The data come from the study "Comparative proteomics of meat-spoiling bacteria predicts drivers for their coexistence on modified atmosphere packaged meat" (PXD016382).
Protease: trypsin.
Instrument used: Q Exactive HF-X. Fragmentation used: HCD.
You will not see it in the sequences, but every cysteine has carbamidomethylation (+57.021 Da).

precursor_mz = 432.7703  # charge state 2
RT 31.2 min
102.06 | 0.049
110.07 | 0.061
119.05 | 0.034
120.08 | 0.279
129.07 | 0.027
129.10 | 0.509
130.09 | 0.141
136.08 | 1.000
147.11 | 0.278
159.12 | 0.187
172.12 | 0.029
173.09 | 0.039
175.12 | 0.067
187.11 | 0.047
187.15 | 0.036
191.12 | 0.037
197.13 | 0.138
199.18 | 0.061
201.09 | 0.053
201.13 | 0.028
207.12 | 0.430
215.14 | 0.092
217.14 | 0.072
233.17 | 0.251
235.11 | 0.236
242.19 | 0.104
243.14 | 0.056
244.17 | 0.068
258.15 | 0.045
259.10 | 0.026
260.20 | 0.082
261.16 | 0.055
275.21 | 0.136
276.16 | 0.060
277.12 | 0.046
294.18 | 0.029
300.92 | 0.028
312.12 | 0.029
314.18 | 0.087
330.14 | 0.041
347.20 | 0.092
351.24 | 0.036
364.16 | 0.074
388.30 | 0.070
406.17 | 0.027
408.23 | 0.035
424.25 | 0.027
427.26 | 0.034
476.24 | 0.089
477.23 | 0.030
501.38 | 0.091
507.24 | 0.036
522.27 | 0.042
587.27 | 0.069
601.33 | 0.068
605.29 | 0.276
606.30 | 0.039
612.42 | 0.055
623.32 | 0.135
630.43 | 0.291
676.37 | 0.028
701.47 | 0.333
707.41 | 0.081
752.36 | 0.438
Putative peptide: YAELLKK (99%)
Modifications: none | Calculated monoisotopic mass: 863.5117 Da | Precursor error: +16.6 ppm | Intensity explained: 56% | Cleavages seen: 6 of 6 | Residues whose order the peaks leave open: none
Ion assignments:
Y immonium 136.08
y1-H2O+ 129.10
a2+ 207.12
y6+ 701.47
y5+ 630.43
y1+ 147.11
b2+ 235.11
y1-NH3+ 130.09
y2+ 275.21
LK internal 242.19
EL-CO internal 215.14
y4+ 501.38
AEL internal 314.18
b3+ 364.16
y3+ 388.30
EL internal 243.14
y5-H2O+ 612.42
AE internal 201.09
E immonium 102.06
AE-CO internal 173.09
y6++ 351.24
AELL internal 427.26
parent-NH3++ 424.25
Probably mixed in: IFEEAEK [z=2] - b2+ 261.16, y2+ 276.16, y3+ 347.20, y4+ 476.24, y5+ 605.29, y6+ 752.36